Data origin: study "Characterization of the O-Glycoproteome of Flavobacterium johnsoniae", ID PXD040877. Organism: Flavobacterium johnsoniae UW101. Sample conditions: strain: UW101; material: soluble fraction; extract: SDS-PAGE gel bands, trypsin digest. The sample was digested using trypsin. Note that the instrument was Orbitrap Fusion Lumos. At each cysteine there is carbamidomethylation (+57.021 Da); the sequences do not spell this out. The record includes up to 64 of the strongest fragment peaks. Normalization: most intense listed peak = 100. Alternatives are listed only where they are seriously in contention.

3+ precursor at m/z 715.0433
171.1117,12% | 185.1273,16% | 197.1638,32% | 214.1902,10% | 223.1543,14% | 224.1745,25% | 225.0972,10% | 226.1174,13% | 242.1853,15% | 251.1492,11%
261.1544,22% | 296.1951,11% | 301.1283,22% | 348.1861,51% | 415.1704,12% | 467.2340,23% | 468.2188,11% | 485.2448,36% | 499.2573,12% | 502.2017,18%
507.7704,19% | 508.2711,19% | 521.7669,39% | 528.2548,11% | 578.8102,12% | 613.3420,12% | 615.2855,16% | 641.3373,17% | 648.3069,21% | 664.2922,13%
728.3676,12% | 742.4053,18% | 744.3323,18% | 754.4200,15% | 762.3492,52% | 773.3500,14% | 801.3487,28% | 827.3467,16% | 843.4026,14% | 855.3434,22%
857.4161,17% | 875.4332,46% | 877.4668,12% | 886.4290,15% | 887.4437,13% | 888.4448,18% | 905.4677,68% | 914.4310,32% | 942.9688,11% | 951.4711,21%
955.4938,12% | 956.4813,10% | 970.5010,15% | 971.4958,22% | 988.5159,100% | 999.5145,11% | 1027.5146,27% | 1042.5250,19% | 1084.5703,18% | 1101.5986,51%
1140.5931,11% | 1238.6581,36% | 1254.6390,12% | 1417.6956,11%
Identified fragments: y_2 (261.1544); y_3 (348.1861); y_4 (485.2448); y_5 (648.3069); y_6 (762.3492); y_7 (875.4332); y_8 (988.5159); y_9 (1101.5986); y_10 (1238.6581); y_16++ (951.4711); b_2 (242.1853); b_7 (742.4053); b_8 (905.4677); b_9 (1042.5250); b_9++ (521.7669); y_4-H2O (467.2340); y_4-NH3 (468.2188); y_6-H2O (744.3323); y_7-H2O (857.4161); y_8-H2O (970.5010); y_8-NH3 (971.4958); y_9-NH3 (1084.5703); y_16-NH3++ (942.9688); b_2-H2O (224.1745); b_3-NH3 (296.1951); b_8-NH3 (888.4448); a_2 (214.1902); internal-AV (171.1117); internal-LA (185.1273); internal-HI-CO (223.1543); internal-HS (225.0972); internal-HI (251.1492); internal-YH (301.1283); internal-NYH (415.1704); internal-SNYH (502.2017); internal-NYHI (528.2548)
Assignment: KLAVESNYHILINYHSNK
Assignment confidence: very strong
Could also be: none close
Modified residues: none; Monoisotopic mass: 2142.1222 Da; Error: -6.6 ppm; From protein: Short-chain dehydrogenase/reductase SDR (Fjoh_1107, A5FKY1); Protein positions: 20-37; Taxon: Flavobacterium johnsoniae; Measured neutral mass: 2142.108 Da